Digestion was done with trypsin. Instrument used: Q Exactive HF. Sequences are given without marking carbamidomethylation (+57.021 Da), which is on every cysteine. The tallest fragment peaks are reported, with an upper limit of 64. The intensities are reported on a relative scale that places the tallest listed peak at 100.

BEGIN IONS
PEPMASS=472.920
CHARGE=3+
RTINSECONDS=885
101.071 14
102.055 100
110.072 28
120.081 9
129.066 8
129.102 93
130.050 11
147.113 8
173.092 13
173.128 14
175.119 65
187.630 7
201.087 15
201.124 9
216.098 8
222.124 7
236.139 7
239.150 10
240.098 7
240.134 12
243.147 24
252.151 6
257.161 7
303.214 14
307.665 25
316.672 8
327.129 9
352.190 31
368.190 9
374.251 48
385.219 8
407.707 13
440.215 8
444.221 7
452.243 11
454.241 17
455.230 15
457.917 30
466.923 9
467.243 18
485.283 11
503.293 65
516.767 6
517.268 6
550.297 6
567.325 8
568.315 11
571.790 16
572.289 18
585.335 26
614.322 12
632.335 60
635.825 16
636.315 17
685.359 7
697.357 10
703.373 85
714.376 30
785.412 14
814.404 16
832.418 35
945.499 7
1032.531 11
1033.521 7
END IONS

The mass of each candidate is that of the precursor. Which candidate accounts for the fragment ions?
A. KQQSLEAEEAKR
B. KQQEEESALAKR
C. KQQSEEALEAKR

A fits best.

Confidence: almost certain
Peaks accounted for: 102.055 (immonium E), 703.373 (y6), 503.293 (y4), 175.119 (y1), 632.335 (y5), 374.251 (y3), 832.418 (y7), 352.190 (y6 2+), 714.376 (b6), 585.335 (b5), 307.665 (y5-H2O 2+), 243.147 (y4-H2O 2+), 467.243 (precursor-NH3 3+), 572.289 (y10-NH3 2+), 636.315 (y11-NH3 2+), 454.241 (b4-H2O), 635.825 (y11-H2O 2+), 814.404 (y7-H2O), 571.790 (y10-H2O 2+), 201.087 (int EA), 101.071 (immonium Q), 173.128 (int SL-CO), 303.214 (y2), 785.412 (b7), 407.707 (y7-H2O 2+), 173.092 (int EA-CO), 240.134 (b2-NH3), 614.322 (y5-H2O), 485.283 (y4-H2O), 1032.531 (y9), 239.150 (b2-H2O), 697.357 (b6-NH3), 368.190 (b3-NH3), 201.124 (int SL), 120.081 (b2-H2O 2+), 385.219 (b3), 567.325 (b5-H2O), 316.672 (y5 2+), 216.098 (int QS), 685.359 (y6-H2O), 187.630 (y3 2+), 945.499 (y8), 257.161 (b2), 517.268 (y9 2+ 13C), 516.767 (y9 2+), 252.151 (y4 2+)